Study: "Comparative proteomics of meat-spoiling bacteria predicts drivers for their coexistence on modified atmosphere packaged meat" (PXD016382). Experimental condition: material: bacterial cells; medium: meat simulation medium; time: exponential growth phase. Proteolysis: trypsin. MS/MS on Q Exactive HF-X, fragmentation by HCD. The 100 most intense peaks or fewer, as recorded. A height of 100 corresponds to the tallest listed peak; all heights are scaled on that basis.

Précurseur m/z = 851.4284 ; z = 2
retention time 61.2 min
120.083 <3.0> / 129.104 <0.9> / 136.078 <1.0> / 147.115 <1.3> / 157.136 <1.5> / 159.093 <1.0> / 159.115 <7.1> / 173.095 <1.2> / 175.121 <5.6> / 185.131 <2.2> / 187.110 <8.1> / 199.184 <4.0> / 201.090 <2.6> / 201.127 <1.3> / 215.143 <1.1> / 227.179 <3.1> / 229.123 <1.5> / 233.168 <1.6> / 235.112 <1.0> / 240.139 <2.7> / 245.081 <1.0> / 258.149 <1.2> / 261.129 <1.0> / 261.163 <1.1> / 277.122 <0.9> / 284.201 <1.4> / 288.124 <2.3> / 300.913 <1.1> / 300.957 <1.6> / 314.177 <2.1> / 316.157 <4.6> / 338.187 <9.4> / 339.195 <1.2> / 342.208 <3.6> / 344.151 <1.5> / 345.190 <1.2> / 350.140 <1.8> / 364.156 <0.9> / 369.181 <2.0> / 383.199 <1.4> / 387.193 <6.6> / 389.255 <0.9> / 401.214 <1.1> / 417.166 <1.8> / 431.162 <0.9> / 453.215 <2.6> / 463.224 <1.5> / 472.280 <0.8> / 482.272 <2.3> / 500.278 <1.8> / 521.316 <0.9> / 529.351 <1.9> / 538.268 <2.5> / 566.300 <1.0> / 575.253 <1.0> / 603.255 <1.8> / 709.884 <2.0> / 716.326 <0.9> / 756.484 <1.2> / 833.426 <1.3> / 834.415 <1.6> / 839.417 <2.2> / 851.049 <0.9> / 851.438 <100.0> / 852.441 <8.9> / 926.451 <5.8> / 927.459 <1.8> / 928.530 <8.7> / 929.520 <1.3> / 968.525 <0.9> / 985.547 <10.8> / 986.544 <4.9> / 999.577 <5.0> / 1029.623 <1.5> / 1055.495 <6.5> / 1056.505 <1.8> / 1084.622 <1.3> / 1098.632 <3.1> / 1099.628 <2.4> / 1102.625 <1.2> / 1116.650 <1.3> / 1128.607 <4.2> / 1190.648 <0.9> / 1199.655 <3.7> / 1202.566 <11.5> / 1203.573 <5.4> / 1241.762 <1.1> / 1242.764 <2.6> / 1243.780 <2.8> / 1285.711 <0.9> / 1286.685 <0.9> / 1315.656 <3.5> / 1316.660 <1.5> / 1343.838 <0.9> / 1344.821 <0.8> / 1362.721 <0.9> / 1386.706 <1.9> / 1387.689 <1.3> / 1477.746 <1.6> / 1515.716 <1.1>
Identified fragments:
ion	m/z
y1	175.121
y2	338.187
y3	453.215
y4	566.300
y6	839.417
y7	926.451
y8	1055.495
y9	1202.566
y10	1315.656
b2	187.110
b3	316.157
b4	387.193
b5	500.278
b4-H2O	369.181
b5-H2O	482.272
a2	159.115
a5	472.280
int EAL	314.177
int LLD	342.208
int FES	364.156
F immonium	120.083
Y immonium	136.078
y7 iso1	927.459
y8 iso1	1056.505
y9 iso1	1203.573
y10 iso1	1316.660
Shortlist: {"SVEALFESC[Carbamidomethyl]LLDYR": "near certain"}
Mods: carbamidomethylation on C9 | Calculated monoisotopic mass: 1700.8080 Da | Error: +20.1 ppm | Explained intensity: 30% | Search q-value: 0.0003 | Precursor neutral mass: 1700.842 Da | Order taken from the database: S1-V2, C9-L10